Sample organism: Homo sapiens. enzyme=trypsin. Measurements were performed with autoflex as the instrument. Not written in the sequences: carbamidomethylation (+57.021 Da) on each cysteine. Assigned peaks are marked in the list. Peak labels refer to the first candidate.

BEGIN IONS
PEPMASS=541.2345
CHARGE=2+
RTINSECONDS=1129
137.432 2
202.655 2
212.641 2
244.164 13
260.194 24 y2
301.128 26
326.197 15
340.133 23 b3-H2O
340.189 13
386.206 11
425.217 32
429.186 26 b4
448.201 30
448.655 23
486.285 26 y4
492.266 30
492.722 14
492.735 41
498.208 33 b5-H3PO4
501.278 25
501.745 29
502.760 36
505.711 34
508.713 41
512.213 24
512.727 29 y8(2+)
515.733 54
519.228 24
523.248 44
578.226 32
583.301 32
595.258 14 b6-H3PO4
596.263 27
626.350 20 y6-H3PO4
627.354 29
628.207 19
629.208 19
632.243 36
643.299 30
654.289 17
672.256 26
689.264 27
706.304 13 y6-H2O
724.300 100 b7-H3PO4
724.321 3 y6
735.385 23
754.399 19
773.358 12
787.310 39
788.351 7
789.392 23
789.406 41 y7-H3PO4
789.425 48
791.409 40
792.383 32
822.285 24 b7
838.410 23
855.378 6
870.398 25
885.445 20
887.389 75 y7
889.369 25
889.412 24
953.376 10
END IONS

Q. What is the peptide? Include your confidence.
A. GHYAS[Phospho]PEIK
Posterior probability: 0.99

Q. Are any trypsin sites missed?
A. No.